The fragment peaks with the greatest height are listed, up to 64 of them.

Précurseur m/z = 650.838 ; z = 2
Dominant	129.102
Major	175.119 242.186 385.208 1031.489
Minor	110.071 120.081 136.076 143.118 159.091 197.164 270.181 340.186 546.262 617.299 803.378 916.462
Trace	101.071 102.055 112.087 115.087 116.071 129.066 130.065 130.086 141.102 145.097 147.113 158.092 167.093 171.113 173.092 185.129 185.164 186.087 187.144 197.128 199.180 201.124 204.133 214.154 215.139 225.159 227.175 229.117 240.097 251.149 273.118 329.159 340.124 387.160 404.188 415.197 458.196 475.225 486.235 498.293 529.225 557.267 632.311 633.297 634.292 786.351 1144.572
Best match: (+57.02)-VIDIWAAANDR
Est. probability: 90%
Mods: carbamidomethylation on the N-terminus; Molecular formula: C57H89N17O18; Explained intensity: 74%; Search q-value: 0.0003; From protein: DNA-directed RNA polymerase subunit beta' (rpoC, P0A8T8); Protein's organism: Escherichia coli; Observed mass: 1299.661 Da
Labelled peaks:
112.087,R-NH3 immonium
129.102,a1
158.092,y1-NH3
159.091,W immonium
175.119,y1
186.087,internal AN
201.124,internal ID-CO
229.117,internal ID
242.186,a2
270.181,b2
273.118,y2-NH3
329.159,internal WAA
385.208,b3
387.160,y3-NH3
404.188,y3
415.197,internal DIW
458.196,y4-NH3
475.225,y4
486.235,internal DIWA
498.293,b4
546.262,y5
617.299,y6
786.351,y7-NH3
803.378,y7
916.462,y8
1031.489,y9
1144.572,y10

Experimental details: Taxonomy: Escherichia coli. Peptides were generated by digestion with trypsin. Mass spectrometer Q Exactive, fragmentation HCD.